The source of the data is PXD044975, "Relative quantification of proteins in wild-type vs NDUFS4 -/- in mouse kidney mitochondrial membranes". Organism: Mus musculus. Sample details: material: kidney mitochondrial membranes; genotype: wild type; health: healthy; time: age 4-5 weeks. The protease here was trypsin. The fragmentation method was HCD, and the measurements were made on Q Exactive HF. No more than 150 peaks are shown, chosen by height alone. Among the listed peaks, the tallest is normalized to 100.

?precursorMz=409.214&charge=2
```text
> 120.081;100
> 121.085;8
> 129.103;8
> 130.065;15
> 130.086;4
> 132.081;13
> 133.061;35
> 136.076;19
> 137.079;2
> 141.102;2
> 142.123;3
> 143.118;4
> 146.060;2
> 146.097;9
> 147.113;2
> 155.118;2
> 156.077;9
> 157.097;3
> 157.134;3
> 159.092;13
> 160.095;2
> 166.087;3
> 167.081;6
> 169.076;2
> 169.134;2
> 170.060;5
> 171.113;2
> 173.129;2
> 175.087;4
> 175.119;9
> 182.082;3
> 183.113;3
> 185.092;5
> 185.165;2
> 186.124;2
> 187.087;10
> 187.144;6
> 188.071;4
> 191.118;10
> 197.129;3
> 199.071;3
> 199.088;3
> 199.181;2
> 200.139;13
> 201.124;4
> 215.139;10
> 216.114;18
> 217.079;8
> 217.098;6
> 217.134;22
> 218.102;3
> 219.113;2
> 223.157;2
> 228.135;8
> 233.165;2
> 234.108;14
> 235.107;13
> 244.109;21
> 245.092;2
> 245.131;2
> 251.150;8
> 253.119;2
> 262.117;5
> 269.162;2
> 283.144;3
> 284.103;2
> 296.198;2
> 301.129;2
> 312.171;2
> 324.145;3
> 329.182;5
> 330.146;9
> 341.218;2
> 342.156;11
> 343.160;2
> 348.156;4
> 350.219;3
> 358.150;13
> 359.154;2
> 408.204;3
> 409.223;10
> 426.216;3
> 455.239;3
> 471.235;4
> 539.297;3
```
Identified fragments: 133.061 (y1 +N), 234.108 (y2 +T), 244.109 (b2 +GW), 358.150 (b3 +N), 471.235 (b4 +I), 217.079 (y2-NH3), 329.182 (y3-H2O), 216.114 (a2), 341.218 (internal NIL), 159.092 (immonium W), 160.095 (immonium W iso1), 359.154 (b3 iso1)
Peptide candidates: {"GWNILTN": "strong, 95%"}
Modifications: none; Calculated mass: 816.4130 Da; Cleavages seen: 5 of 6; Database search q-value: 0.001; Protein's organism: Mus musculus; Residues whose order the peaks leave open: G1-W2